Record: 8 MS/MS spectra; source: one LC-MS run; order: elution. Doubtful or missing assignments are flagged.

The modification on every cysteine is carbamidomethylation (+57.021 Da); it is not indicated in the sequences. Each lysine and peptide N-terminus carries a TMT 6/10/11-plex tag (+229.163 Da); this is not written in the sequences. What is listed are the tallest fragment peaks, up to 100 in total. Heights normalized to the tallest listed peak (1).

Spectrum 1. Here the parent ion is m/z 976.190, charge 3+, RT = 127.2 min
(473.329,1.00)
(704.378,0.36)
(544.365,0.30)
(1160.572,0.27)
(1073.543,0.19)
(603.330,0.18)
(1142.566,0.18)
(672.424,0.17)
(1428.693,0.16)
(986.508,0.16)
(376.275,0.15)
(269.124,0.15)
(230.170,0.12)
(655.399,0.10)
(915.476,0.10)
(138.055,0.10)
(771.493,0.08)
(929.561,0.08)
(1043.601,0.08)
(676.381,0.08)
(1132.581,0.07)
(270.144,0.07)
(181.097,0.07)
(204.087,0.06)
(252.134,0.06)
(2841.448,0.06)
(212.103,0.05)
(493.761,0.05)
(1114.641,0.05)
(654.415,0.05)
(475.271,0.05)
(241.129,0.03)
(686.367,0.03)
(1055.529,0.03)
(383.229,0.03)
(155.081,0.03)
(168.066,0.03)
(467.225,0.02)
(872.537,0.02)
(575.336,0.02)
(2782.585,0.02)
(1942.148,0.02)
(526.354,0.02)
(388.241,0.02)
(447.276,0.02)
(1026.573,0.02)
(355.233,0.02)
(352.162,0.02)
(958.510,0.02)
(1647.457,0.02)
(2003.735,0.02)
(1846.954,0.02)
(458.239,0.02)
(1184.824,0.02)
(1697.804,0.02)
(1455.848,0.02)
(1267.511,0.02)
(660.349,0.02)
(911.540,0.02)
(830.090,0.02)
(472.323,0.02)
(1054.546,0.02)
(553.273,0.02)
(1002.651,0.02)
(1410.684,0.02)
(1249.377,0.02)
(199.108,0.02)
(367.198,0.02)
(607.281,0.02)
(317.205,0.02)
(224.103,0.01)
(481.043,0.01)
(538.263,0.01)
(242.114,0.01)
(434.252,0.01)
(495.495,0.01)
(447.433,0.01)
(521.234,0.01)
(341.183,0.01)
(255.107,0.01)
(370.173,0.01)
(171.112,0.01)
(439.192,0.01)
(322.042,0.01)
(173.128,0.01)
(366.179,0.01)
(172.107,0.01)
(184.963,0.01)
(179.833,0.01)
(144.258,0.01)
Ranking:
1) GTSQTPNASSPGNPTALANGTVQAPK via the M+2 peak	99%
Bonds covered: 18 of 25
Order not shown by the fragments: G1-T2, P6-N7, P11-N13, P14-L17
Peak labels: 155.081 int PG, 171.112 int TP-CO, 181.097 int TP-H2O, 199.108 int TP, 212.103 int PN, 224.103 int SPG-H2O, 230.170 tag ion, 242.114 int SPG, 252.134 int PTA-H2O, 269.124 int PGN, 270.144 int PTA, 366.179 int PGNP, 370.173 int PNAS, 376.275 y1, 383.229 int PTAL, 388.241 b2, 447.276 a3, 467.225 int PGNPT, 473.329 y2, 475.271 b3, 526.354 y3-H2O, 538.263 int PGNPTA, 544.365 y3, 575.336 a4, 603.330 b4, 654.415 y4-H2O, 655.399 y4-NH3, 672.424 y4, 676.381 a5, 686.367 b5-H2O, 704.378 b5, 771.493 y5, 872.537 y6, 915.476 b7, 929.561 y7, 958.510 a8, 986.508 b8, 1026.573 y8-NH3, 1043.601 y8, 1055.529 b9-H2O, 1073.543 b9, 1114.641 y9, 1132.581 a10, 1142.566 b10-H2O, 1160.572 b10, 1410.684 b13-H2O, 1428.693 b13

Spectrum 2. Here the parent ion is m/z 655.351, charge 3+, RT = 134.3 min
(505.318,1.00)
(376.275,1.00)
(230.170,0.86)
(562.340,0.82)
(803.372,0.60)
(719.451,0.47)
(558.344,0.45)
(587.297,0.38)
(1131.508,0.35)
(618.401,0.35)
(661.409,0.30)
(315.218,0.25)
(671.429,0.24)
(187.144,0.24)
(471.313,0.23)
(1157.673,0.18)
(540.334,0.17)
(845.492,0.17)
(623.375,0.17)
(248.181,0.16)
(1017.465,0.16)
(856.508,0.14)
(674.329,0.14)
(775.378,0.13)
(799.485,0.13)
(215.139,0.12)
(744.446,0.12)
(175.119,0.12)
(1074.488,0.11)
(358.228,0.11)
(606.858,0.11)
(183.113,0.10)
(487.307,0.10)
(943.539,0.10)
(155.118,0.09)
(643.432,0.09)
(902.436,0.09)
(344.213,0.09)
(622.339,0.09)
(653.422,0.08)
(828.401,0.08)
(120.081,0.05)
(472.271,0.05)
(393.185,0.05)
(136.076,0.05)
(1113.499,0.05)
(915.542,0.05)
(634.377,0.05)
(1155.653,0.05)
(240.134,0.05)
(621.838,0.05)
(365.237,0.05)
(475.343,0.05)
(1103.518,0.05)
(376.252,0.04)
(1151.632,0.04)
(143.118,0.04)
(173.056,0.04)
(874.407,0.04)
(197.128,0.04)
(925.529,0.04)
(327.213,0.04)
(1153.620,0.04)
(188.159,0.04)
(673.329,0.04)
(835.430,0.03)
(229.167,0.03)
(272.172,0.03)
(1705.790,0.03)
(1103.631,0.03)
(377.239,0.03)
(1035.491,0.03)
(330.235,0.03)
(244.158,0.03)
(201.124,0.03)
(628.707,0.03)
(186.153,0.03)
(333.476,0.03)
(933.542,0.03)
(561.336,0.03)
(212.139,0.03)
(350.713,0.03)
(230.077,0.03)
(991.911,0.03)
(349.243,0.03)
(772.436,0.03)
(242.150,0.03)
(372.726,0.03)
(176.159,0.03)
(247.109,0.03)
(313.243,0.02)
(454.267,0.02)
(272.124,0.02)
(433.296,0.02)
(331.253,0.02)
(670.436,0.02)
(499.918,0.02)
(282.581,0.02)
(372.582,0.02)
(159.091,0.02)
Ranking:
1) NQDSEVDGGITLEK via the M+1 peak	99%
Bonds covered: 13 of 13
Order not shown by the fragments: none
Peak labels: 230.077 int DGG, 230.170 tag ion, 244.158 y2-H2O 2+, 272.124 int VDG, 344.213 b1, 376.275 y1, 472.271 b2, 487.307 y2-H2O, 505.318 y2, 587.297 b3, 618.401 y3, 674.329 b4, 719.451 y4, 775.378 a5, 803.372 b5, 902.436 b6, 1017.465 b7, 1074.488 b8, 1103.518 a9, 1113.499 b9-H2O, 1131.508 b9

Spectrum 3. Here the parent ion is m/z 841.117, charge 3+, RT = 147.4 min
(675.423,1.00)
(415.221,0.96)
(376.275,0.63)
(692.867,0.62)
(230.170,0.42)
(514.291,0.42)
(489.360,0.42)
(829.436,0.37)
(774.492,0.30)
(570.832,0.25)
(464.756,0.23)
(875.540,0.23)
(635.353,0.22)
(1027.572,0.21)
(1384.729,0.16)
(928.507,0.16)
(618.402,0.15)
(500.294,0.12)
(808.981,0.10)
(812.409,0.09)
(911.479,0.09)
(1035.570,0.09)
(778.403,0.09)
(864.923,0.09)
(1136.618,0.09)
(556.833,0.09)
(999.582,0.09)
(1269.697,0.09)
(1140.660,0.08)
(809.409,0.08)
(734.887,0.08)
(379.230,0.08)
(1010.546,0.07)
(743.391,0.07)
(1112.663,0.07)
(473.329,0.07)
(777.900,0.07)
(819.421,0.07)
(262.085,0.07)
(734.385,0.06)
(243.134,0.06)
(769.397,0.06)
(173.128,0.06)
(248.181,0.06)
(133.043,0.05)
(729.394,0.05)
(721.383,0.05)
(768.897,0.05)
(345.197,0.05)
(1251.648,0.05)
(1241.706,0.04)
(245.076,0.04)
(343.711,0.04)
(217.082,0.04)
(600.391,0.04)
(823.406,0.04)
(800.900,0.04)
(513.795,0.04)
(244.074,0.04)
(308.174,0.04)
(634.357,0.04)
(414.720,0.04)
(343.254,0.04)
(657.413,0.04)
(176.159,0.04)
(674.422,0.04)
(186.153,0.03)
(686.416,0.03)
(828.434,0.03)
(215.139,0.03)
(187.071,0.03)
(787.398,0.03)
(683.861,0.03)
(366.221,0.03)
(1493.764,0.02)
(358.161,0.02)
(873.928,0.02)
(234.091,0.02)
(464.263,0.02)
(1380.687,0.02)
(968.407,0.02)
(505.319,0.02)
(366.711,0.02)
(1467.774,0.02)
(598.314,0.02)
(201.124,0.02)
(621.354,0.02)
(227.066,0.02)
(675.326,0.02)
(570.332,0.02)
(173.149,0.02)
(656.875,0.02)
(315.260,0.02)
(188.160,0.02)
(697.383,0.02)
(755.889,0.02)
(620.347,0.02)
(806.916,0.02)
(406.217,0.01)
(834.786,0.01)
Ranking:
1) DRNVDVVLEDTCTVGEIK via the M+1 peak	99%
Bonds covered: 15 of 17
Order not shown by the fragments: R2-N3, V4-D5
Peak labels: 133.043 imm(C(cam)), 173.128 int TV-CO, 187.071 int GE, 201.124 int TV, 215.139 int LE-CO, 217.082 int DT, 227.066 int ED-H2O, 230.170 tag ion, 234.091 int TC-CO, 243.134 int LE, 244.074 int TC-H2O, 245.076 int ED, 262.085 int TC, 308.174 b3 2+, 345.197 b1, 358.161 int LED, 376.275 y1, 406.217 b5-H2O 2+, 415.221 b5 2+, 464.756 b6 2+, 489.360 y2, 514.291 b7 2+, 570.832 b8 2+, 598.314 b3-NH3, 600.391 y3-H2O, 618.402 y3, 635.353 b9 2+, 657.413 y4-H2O, 675.423 y4, 683.861 b10-H2O 2+, 692.867 b10 2+, 697.383 b4-NH3, 734.385 b11-H2O 2+, 734.887 b11-H2O 2+ isotope, 743.391 b11 2+, 774.492 y5, 812.409 b5-NH3, 823.406 b12 2+, 829.436 b5, 834.786 p-H2O 3+, 864.923 b13-H2O 2+, 873.928 b13 2+, 875.540 y6, 911.479 b6-NH3, 928.507 b6, 999.582 a7, 1027.572 b7, 1035.570 y7, 1112.663 a8, 1136.618 y8, 1140.660 b8, 1241.706 a9, 1251.648 y9, 1269.697 b9, 1380.687 y10, 1384.729 b10, 1467.774 b11-H2O, 1493.764 y11

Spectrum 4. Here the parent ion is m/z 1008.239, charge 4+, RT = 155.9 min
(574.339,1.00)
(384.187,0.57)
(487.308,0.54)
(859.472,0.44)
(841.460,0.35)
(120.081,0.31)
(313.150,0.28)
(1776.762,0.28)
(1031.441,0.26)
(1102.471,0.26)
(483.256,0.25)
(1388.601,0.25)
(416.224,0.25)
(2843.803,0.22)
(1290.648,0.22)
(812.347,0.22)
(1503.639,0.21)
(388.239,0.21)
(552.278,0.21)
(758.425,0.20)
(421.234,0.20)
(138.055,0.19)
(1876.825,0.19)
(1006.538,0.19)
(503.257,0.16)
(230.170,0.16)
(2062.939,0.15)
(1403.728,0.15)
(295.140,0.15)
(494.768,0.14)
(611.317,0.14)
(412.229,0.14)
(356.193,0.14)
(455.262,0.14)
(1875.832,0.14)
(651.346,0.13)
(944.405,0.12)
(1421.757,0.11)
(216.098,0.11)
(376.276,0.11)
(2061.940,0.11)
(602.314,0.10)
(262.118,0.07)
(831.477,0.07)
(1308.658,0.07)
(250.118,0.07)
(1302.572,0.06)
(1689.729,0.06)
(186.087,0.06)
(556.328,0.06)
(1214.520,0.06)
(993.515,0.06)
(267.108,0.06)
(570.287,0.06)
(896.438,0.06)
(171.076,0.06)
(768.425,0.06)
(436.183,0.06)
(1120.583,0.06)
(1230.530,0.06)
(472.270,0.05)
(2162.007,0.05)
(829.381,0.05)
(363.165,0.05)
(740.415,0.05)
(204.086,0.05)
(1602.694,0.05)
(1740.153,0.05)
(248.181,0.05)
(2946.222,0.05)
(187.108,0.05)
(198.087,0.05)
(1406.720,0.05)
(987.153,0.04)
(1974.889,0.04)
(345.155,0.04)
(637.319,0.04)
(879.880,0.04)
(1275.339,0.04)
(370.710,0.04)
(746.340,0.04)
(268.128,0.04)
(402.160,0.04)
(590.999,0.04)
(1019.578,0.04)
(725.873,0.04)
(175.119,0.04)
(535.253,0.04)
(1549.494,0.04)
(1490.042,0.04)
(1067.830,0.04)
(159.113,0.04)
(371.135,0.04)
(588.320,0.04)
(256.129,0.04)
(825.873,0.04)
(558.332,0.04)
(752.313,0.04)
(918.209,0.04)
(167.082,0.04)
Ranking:
1) SAVSPSTFNTSIPTNAVSVVSSVDSAQASDM(+15.99)GGESPGSR via the M+1 peak	80%
2) SAVSPSTFNTSIP(+15.99)TNAVSVVSSVDSAQASDMGGESPGSR via the M+1 peak	5%
These differ only in where the modification sits.
Peak labels (best match): 120.081 imm(F), 175.119 y1, 230.170 tag ion, 295.140 int PTN-H2O, 313.150 int PTN, 345.155 int TFN-H2O, 363.165 int TFN, 384.187 int PTNA, 388.239 b2, 402.160 int DSAQ, 416.224 y4, 483.256 int PTNAV, 487.308 b3, 503.257 y5, 556.328 b4-H2O, 570.287 int PTNAVS, 574.339 b4, 740.415 b6-H2O, 746.340 y8, 758.425 b6, 829.381 y9-CH4SO, 831.477 a7, 841.460 b7-H2O, 859.472 b7, 944.405 y10-CH4SO, 1006.538 b8, 1031.441 y11-CH4SO, 1102.471 y12-CH4SO, 1120.583 b9, 1230.530 y13-CH4SO, 1290.648 b11-H2O, 1308.658 b11, 1388.601 y15-CH4SO, 1403.728 b12-H2O, 1421.757 b12, 1503.639 y16-CH4SO, 1602.694 y17-CH4SO, 1689.729 y18-CH4SO, 1776.762 y19-CH4SO, 1875.832 y20-CH4SO, 1876.825 y20-CH4SO isotope, 1974.889 y21-CH4SO, 2061.940 y22-CH4SO, 2062.939 y22-CH4SO isotope

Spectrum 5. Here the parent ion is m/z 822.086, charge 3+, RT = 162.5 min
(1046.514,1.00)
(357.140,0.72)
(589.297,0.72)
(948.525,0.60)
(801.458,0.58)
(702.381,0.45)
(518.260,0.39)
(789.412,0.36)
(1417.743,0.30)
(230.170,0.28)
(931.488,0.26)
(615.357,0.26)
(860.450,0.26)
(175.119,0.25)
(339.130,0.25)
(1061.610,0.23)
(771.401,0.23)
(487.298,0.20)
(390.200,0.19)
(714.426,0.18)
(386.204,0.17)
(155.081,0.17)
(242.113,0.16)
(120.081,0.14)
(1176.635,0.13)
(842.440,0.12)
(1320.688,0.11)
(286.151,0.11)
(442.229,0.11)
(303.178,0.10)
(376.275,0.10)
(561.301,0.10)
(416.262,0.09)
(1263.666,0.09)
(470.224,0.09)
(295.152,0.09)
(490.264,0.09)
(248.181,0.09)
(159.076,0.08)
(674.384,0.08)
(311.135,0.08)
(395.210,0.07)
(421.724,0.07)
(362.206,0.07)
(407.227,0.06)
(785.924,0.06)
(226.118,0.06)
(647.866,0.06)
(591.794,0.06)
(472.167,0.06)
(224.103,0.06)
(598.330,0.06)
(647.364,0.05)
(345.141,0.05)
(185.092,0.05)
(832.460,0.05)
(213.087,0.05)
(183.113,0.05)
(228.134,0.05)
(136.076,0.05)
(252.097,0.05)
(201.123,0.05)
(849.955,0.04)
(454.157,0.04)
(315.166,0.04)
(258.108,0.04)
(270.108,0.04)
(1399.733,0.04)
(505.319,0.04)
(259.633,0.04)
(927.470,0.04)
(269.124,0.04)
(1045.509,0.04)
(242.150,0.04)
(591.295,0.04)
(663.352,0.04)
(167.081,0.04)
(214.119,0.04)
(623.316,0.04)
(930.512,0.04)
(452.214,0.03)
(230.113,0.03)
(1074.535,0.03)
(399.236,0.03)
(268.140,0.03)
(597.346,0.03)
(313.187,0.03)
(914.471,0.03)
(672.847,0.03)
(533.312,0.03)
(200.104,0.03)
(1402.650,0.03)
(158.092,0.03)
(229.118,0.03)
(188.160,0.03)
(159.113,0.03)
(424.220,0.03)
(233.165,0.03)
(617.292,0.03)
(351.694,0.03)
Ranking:
1) CQALSAADPGSDLFSVQALQR via the M+1 peak	99%
Bonds covered: 20 of 20
Order not shown by the fragments: none
Peak labels: 120.081 imm(F), 155.081 int PG, 158.092 y1-NH3, 159.076 int SA, 175.119 y1, 183.113 int LS-H2O, 185.092 int DP-CO, 200.104 int QA, 201.123 int LS, 213.087 int DP, 224.103 int PGS-H2O, 228.134 int VQ, 229.118 int DL, 230.113 int SAA, 230.170 tag ion, 242.113 int PGS, 242.150 int LQ, 258.108 int AAD, 270.108 int DPG, 286.151 y2-NH3, 303.178 y2, 313.187 int QAL, 315.166 int SVQ, 345.141 int SAAD, 357.140 int DPGS, 362.206 a1, 386.204 int SVQA, 390.200 b1, 399.236 y3-NH3, 416.262 y3, 470.224 int PGSDL, 487.298 y4, 490.264 a2, 518.260 b2, 561.301 a3, 589.297 b3, 598.330 y5-NH3, 615.357 y5, 617.292 int PGSDLF, 674.384 a4, 702.381 b4, 714.426 y6, 771.401 b5-H2O, 789.412 b5, 801.458 y7, 832.460 a6, 842.440 b6-H2O, 860.450 b6, 930.512 y8-H2O, 931.488 b7, 948.525 y8, 1046.514 b8, 1061.610 y9, 1176.635 y10, 1263.666 y11, 1320.688 y12, 1399.733 y13-H2O, 1402.650 b12, 1417.743 y13

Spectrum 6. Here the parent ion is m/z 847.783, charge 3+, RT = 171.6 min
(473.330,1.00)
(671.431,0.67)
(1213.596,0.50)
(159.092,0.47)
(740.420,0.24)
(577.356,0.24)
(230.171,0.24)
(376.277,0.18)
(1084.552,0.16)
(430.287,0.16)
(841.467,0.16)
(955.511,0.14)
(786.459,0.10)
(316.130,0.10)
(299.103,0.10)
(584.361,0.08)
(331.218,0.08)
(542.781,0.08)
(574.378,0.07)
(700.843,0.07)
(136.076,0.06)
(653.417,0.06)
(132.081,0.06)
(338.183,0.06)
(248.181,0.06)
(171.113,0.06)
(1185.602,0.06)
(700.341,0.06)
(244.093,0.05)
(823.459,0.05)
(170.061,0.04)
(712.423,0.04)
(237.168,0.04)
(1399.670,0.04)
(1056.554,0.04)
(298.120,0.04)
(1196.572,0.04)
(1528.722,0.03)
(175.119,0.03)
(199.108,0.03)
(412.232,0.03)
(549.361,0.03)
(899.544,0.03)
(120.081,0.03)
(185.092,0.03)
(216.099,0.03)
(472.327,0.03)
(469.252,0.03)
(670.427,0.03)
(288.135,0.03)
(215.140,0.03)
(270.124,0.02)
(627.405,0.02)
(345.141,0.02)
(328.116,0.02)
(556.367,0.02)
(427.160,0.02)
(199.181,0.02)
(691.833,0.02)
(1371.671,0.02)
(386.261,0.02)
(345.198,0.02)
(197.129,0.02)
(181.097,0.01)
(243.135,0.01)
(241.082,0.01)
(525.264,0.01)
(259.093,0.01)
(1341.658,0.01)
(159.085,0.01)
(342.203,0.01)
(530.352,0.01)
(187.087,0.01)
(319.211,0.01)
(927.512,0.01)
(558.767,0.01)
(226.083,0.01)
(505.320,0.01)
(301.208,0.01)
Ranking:
1) TVFYTNEEWELLDPTPK via the M+1 peak	99%
Bonds covered: 16 of 16
Order not shown by the fragments: none
Peak labels: 120.081 imm(F), 136.076 imm(Y), 159.092 imm(W), 171.113 int PT-CO, 181.097 int PT-H2O, 199.108 int PT, 215.140 int EL-CO, 216.099 int TN, 226.083 int NE-H2O, 230.171 tag ion, 237.168 y2 2+, 241.082 int EE-H2O, 243.135 int EL, 244.093 int NE, 259.093 int EE, 288.135 int EW-CO, 298.120 int EW-H2O, 316.130 int EW, 331.218 b1, 342.203 int LLD, 345.141 int TNE, 376.277 y1, 430.287 b2, 473.330 y2, 549.361 a3, 556.367 y3-H2O, 574.378 y3, 577.356 b3, 653.417 y4-H2O, 671.431 y4, 712.423 a4, 740.420 b4, 786.459 y5, 823.459 b5-H2O, 841.467 b5, 899.544 y6, 927.512 a6, 955.511 b6, 1056.554 a7, 1084.552 b7, 1185.602 a8, 1196.572 b8-NH3, 1213.596 b8, 1399.670 b9, 1528.722 b10

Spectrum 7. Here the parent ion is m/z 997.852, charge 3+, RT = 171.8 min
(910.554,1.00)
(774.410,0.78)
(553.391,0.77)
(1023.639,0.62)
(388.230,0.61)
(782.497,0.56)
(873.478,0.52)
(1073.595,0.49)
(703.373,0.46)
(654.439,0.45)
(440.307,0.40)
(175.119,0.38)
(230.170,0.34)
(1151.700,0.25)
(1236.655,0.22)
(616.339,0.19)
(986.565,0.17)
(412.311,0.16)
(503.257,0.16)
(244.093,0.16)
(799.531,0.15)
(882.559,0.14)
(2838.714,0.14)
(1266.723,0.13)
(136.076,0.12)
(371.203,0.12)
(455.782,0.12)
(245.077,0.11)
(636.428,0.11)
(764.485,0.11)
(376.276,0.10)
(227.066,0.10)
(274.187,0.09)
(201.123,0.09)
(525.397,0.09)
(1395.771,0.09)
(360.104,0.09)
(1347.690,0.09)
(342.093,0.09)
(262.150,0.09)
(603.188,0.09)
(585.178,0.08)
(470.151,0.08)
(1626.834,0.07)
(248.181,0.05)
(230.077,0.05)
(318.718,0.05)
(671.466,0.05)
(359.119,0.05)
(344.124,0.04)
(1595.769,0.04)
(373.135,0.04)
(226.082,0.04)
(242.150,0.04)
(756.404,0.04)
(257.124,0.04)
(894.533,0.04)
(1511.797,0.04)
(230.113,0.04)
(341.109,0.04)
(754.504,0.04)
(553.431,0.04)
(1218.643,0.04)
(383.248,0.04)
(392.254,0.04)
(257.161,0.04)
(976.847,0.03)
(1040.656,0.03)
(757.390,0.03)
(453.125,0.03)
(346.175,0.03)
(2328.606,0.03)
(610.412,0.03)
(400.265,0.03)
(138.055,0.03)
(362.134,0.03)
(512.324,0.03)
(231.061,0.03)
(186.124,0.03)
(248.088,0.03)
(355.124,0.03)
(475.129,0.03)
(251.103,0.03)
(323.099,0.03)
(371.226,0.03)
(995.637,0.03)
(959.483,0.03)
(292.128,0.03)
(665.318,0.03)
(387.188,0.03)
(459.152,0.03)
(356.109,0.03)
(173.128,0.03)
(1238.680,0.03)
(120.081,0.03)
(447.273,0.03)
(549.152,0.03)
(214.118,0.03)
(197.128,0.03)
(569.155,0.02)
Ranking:
1) PLLTQQIQDEDDQYSLVASLDNVR via the M+2 peak	98%
Bonds covered: 20 of 23
Order not shown by the fragments: P1-L2, D11-Q13
Peak labels: 136.076 imm(Y), 173.128 int SL-CO, 175.119 y1, 186.124 int NV-CO, 201.123 int SL, 214.118 int NV, 227.066 int DE-H2O, 230.077 int DN, 230.113 int TQ, 230.170 tag ion, 231.061 int DD, 242.150 int QI, 244.093 int QD, 245.077 int DE, 251.103 int YS, 257.124 int QQ, 257.161 y2-NH3, 274.187 y2, 292.128 int QY, 342.093 int DED-H2O, 355.124 int QDE-H2O, 359.119 int DDQ, 360.104 int DED, 371.203 y3-NH3, 371.226 int SLVA, 373.135 int QDE, 387.188 int ASLD, 388.230 y3, 412.311 a2, 440.307 b2, 475.129 int DEDD, 503.257 y4, 525.397 a3, 553.391 b3, 616.339 y5, 636.428 b4-H2O, 654.439 b4, 703.373 y6, 754.504 a5, 756.404 y7-H2O, 757.390 y7-NH3, 764.485 b5-H2O, 774.410 y7, 782.497 b5, 873.478 y8, 882.559 a6, 910.554 b6, 986.565 y9, 1023.639 b7, 1073.595 y10, 1151.700 b8, 1218.643 y11-H2O, 1236.655 y11, 1266.723 b9, 1347.690 y12-NH3, 1395.771 b10

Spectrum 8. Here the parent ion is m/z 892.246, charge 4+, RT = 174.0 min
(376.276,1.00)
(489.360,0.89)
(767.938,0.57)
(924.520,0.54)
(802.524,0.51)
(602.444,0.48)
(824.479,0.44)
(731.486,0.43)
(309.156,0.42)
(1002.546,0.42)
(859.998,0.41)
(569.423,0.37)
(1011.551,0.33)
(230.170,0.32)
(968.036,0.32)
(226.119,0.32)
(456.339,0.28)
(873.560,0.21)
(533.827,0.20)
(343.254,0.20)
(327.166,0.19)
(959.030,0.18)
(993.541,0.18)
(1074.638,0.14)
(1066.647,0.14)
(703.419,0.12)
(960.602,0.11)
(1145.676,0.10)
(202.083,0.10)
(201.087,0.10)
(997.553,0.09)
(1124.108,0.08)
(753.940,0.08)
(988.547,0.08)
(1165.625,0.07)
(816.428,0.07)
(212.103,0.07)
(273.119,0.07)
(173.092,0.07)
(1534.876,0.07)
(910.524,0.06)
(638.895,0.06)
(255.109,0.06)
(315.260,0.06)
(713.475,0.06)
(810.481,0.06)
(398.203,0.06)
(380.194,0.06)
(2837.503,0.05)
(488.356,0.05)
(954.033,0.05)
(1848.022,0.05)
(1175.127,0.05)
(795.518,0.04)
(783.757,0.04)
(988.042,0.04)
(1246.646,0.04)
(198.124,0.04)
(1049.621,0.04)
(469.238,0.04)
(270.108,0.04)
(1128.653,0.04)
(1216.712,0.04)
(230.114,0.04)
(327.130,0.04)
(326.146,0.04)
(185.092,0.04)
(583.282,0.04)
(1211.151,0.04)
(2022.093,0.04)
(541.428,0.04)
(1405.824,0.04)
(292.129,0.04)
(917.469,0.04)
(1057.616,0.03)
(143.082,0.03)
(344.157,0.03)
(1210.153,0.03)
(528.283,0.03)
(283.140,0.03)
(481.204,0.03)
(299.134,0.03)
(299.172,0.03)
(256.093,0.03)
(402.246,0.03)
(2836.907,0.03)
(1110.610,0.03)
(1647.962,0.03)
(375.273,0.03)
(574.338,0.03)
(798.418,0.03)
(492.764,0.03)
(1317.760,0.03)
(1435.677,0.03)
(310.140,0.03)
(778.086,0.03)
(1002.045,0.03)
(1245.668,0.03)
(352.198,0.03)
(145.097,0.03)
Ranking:
1) LLIPERDPLEEIAESSPQTAANSAAELLK via the M+2 peak	99%
Bonds covered: 24 of 28
Order not shown by the fragments: P4-E5, R6-D7, P8-L9, P17-Q18
Peak labels: 143.082 int AA, 145.097 int TA-CO, 173.092 int TA, 185.092 int SP, 198.124 int PQ-CO, 201.087 int AE, 202.083 int NS, 212.103 int QT-H2O, 226.119 int PQ, 230.114 int QT, 230.170 tag ion, 255.109 int ANS-H2O, 273.119 int ANS, 309.156 int PQT-H2O, 315.260 a1, 327.166 int PQT, 343.254 b1, 344.157 int AANS, 376.276 y1, 398.203 int PQTA, 456.339 b2, 469.238 int PQTAA, 489.360 y2, 533.827 b7 2+, 541.428 a3, 569.423 b3, 583.282 int PQTAAN, 602.444 y3, 638.895 b9 2+, 703.419 b10 2+, 713.475 y4-H2O, 731.486 y4, 767.938 b11 2+, 795.518 b5, 802.524 y5, 824.479 b12 2+, 859.998 b13 2+, 873.560 y6, 924.520 b14 2+, 959.030 b15-H2O 2+, 960.602 y7, 968.036 b15 2+, 1002.546 b16-H2O 2+, 1011.551 b16 2+, 1049.621 b7-NH3, 1057.616 y8-NH3, 1066.647 b7, 1074.638 y8, 1124.108 b18 2+, 1128.653 y9-NH3, 1145.676 y9, 1165.625 b19-H2O 2+, 1210.153 b20 2+, 1216.712 y10, 1245.668 b21 2+, 1317.760 y11, 1405.824 b10, 1534.876 b11, 1647.962 b12, 1848.022 b14, 2022.093 b16

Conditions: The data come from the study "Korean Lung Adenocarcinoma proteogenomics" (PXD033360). The sample derives from Homo sapiens. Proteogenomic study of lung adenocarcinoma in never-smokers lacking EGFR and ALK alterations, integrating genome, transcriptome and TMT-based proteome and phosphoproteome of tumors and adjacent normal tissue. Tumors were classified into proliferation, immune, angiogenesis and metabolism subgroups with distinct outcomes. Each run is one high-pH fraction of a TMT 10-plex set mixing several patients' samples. Experimental condition: material: lung tissue; clinical group: never-smoker lung adenocarcinoma without EGFR or ALK alteration; extract: tryptic peptides, high-pH reversed-phase fraction, global proteome; fraction: 16. Cleaved with trypsin. For these measurements the instrument was Q Exactive and fragmentation was done by HCD.